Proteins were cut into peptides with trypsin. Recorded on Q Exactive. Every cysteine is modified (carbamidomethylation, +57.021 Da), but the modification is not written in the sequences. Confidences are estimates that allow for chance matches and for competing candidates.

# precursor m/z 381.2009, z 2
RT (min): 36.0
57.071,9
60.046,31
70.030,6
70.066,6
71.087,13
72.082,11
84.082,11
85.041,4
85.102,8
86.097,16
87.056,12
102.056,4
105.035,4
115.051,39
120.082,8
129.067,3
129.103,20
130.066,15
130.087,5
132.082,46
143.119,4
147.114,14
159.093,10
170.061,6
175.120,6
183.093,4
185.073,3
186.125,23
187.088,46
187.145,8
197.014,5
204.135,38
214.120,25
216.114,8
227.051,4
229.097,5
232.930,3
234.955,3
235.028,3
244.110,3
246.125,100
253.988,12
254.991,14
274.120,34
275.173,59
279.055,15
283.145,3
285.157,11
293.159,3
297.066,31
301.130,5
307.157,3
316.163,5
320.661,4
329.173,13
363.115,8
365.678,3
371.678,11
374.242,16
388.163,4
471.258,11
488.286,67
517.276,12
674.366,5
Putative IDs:
1. SWNVAGK	confident
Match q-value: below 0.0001; Precursor neutral mass: 760.387 Da; Residues whose order the peaks leave open: none
Fragment assignments: 147.114 (y1) | 204.135 (y2) | 275.173 (y3) | 374.242 (y4) | 488.286 (y5) | 674.366 (y6) | 274.120 (b2) | 388.163 (b3) | 129.103 (y1-18) | 130.087 (y1-17) | 186.125 (y2-18) | 471.258 (y5-17) | 329.173 (y6-17^2) | 60.046 (a1) | 246.125 (a2) | 129.067 (internal AG) | 214.120 (internal NV) | 285.157 (internal NVA) | 301.130 (internal WN) | 72.082 (Imm-V) | 84.082 (Imm-K-17) | 87.056 (Imm-N) | 159.093 (Imm-W)